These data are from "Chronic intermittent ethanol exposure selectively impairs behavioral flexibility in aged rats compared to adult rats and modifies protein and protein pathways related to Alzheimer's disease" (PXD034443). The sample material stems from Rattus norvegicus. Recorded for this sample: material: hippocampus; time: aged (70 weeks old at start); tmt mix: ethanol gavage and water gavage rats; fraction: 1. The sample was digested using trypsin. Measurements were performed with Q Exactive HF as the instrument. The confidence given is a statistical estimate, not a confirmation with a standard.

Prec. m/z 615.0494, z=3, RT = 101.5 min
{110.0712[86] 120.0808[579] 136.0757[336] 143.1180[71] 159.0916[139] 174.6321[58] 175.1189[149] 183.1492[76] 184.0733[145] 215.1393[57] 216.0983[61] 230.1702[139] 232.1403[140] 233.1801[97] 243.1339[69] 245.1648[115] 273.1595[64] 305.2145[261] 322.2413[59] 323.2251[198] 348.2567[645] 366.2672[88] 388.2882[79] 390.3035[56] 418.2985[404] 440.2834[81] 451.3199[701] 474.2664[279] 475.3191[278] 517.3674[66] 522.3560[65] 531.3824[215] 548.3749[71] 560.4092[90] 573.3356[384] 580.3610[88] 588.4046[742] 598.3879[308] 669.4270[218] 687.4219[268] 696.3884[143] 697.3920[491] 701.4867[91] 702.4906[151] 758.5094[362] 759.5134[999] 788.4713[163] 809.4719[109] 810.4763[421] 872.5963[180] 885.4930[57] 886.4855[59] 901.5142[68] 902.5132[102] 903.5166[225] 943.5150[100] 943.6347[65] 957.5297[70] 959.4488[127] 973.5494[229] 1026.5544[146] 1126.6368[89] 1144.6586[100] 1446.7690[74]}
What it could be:
- (tmtpro)-LGLLGLANTLVIEGR: 99%
Chemical formula: C77[13C]7H148N20[15N]2O23 | Theoretical neutral mass: 1842.1263 Da | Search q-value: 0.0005 | From protein: Peroxisomal multifunctional enzyme type 2 (Hsd17b4, P97852) | Organism: Rattus norvegicus
Peak assignments: y1 = 175.1189, y2 = 232.1403, y4 = 474.2664, y5 = 573.3356, y8 = 901.5142, b1 = 418.2985, b2 = 475.3191, b3 = 588.4046, b4 = 701.4867, b5 = 758.5094, a1 = 390.3035, a3 = 560.4092, tag ion = 305.2145